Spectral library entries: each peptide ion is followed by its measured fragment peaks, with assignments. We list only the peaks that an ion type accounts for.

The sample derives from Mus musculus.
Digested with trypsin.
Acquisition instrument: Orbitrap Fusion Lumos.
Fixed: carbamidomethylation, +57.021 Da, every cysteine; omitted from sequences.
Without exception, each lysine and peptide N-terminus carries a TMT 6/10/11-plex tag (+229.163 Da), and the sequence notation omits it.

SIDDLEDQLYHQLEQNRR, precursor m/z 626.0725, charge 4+
136.0760 82 imm. Y
175.1193 166 y1
230.1707 150 whole tag
244.0934 106 int. DQ
266.1253 46 int. HQ
301.1302 97 int. YH
317.2030 75 b1
430.2873 82 b2
472.2578 66 y7++
532.2753 41 y8-NH3++
540.7874 111 y8++
545.3142 211 b3
622.3192 141 y9++
660.3414 999 b4
678.8614 107 y10++
685.3387 41 y5-NH3
734.3799 97 y11-NH3++
734.8796 99 y11-NH3++ isotope
742.8905 49 y11++
743.3925 85 y11++ isotope
773.4254 215 b5
798.4230 70 y6-NH3
800.4050 74 y12++
800.9061 97 y12++ isotope
902.4695 52 b6
926.4808 84 y7-NH3
1017.4951 75 b7
Match confidence: firm, 99%

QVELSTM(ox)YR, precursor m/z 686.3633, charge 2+
136.0760 278 imm. Y
158.0927 95 y1-NH3
175.1193 270 y1
230.1706 999 whole tag
321.1566 122 y2-NH3
330.2345 189 a1
338.1830 74 y2
358.2296 272 b1
457.2982 148 b2
558.3448 59 a3
586.3408 364 b3
654.3624 669 precursor-CH4SO++
671.4300 72 a4
699.4254 165 b4
722.3837 128 y6-CH4SO
786.4566 105 b5
851.4259 95 y7-CH4SO
869.4932 87 b6-H2O
887.5030 58 b6
950.4948 109 y8-CH4SO
970.5406 58 b7-CH4SO
Match confidence: firm, 99%

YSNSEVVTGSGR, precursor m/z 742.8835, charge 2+
158.0927 190 y1-NH3
175.1193 309 y1
215.1142 89 y2-NH3
230.1706 999 whole tag
232.1410 71 y2
302.1463 110 y3-NH3
359.1682 62 y4-NH3
365.2393 199 a1
376.1942 129 y4
393.2344 277 b1
460.2158 86 y5-NH3
477.2421 110 y5
480.2662 92 b2
576.3112 150 y6
594.3094 93 b3
653.3459 64 a4
675.3789 191 y7
681.3413 169 b4
734.3734 104 precursor-NH3++
782.3886 165 a5
810.3838 797 b5
881.4565 80 a6
891.4535 99 y9
909.4516 444 b6
1005.4966 91 y10
1008.5191 115 b7
1092.5281 288 y11
Match confidence: firm, 99%

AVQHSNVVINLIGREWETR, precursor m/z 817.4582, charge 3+
158.0929 135 y1-NH3
175.1195 593 y1
202.0827 153 int. SN
228.1349 162 int. VQ
230.1709 771 whole tag
259.1408 111 y2-NH3
273.2131 322 a1
276.1674 999 y2
301.1515 144 int. SNV
301.2083 682 b1
333.2013 312 b4++
367.7122 260 b5-H2O++
372.2819 205 a2
376.7175 361 b5++
400.2769 493 b2
424.7336 566 b6-H2O++
433.7388 816 b6++
483.2733 615 b7++
500.3409 139 a3
528.3357 893 b3
532.8076 205 b8++
591.2901 207 y4
665.3950 191 b4
720.3328 116 y5
866.4694 120 b6
916.4288 192 y7-NH3
1029.5129 115 y8-NH3
1256.6404 192 y10-NH3
1369.7244 173 y11-NH3
1370.7264 180 y11-NH3 isotope
Match confidence: firm, 99%

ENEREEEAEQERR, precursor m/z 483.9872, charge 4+
158.0930 187 y1-NH3
166.1142 492 y2++
175.1194 999 y1
201.0876 208 int. EA
230.1709 221 whole tag
294.6650 279 y4++
314.1946 178 y2-NH3
331.2197 148 y2
359.2141 171 b1
394.7052 300 y6++
443.2370 149 y3-NH3
444.2255 132 b5++
459.2256 140 y7++
473.2570 281 b2
508.7472 492 b6++
514.7429 121 y8-H2O++
523.7478 223 y8++
571.2961 227 y4-NH3
573.2686 786 b7++
579.2639 165 y9-H2O++
588.2690 258 y9++
602.3000 215 b3
673.3090 225 b9++
Match confidence: firm, 99%